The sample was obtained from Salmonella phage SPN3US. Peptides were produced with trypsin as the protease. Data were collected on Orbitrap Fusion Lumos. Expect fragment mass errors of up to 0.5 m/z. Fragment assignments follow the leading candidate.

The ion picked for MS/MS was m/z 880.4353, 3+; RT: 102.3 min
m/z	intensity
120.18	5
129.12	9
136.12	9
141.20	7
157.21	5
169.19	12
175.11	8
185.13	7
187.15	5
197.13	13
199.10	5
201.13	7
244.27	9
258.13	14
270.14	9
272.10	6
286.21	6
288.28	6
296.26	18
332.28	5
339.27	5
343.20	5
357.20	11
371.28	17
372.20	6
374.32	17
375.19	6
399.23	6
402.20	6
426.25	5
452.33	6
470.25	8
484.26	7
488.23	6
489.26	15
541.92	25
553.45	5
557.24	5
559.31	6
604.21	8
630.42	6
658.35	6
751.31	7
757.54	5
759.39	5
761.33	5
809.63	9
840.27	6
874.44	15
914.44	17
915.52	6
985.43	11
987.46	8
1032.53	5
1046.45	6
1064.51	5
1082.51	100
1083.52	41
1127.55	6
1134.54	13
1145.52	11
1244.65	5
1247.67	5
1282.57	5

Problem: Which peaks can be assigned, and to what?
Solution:
y1: 175.11
y3: 374.32
y4: 489.26
y5: 604.21
y6: 751.31
y7: 914.44
y8: 985.43
y9: 1082.51
y9^2: 541.92
y11: 1282.57
b4: 375.19
b5: 488.23
b8: 761.33
b9: 874.44
b11: 1046.45
b12: 1145.52
b13: 1244.65
y1-H2O: 157.21
y2-NH3: 286.21
y9-H2O: 1064.51
b3-H2O: 270.14
b5-H2O: 470.25
b6-H2O: 557.24
b12-H2O: 1127.55
b4-H2O or y3-NH3: 357.20
Imm-F: 120.18
Imm-Y: 136.12
y7+i: 915.52
y9+i: 1083.52

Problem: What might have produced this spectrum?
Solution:
- ASESLSGELDGVVITVPAYFDDAQR 0.99

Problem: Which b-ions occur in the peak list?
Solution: b4, b5, b8, b9, b11, b12 and b13.

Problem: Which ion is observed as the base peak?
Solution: m/z 1082.51 corresponds to y9, i.e. the last 9 residues (PAYFDDAQR), charge 1+.